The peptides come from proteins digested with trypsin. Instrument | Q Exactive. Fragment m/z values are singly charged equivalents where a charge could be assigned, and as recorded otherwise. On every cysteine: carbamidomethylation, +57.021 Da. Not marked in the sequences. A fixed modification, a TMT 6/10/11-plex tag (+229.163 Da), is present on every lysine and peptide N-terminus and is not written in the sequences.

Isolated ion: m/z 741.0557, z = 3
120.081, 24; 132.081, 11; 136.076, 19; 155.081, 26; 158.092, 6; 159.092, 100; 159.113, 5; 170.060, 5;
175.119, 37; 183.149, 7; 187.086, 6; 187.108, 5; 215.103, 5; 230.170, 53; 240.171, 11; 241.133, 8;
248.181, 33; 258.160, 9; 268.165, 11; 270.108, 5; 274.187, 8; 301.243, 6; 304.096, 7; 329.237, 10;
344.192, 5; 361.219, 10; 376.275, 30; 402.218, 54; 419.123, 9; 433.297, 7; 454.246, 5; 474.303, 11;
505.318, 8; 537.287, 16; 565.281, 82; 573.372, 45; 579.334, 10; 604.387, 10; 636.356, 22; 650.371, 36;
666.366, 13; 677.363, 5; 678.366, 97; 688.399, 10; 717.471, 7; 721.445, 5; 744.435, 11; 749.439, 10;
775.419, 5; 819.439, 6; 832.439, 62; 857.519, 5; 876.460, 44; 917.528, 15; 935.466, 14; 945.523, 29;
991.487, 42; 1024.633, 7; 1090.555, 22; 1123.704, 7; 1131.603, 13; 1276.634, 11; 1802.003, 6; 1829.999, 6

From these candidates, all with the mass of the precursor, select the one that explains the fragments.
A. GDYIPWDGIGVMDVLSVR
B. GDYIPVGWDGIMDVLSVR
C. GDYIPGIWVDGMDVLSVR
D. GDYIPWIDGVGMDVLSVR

C
Matching the b and y ions to the spectrum gives 11 for A, 11 for B, 18 for C and 12 for D.

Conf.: secure, 99%
Interpreted peaks: imm(Y) at 136.076 | internal PG at 155.081 | y1-NH3 at 158.092 | imm(W) at 159.092 | internal SV-CO at 159.113 | y1 at 175.119 | internal SV at 187.108 | internal VD at 215.103 | tag ion at 230.170 | internal IPG at 268.165 | y2 at 274.187 | internal DGM at 304.096 | y3-NH3 at 344.192 | y3 at 361.219 | b2 at 402.218 | internal DGMD at 419.123 | internal PGIW at 454.246 | y4 at 474.303 | a3 at 537.287 | b3 at 565.281 | y5 at 573.372 | a4 at 650.371 | b4 at 678.366 | y6 at 688.399 | b5 at 775.419 | y7 at 819.439 | b6 at 832.439 | y8 at 876.460 | a7 at 917.528 | b7 at 945.523 | y9 at 991.487 | y10 at 1090.555 | b8 at 1131.603 | y11 at 1276.634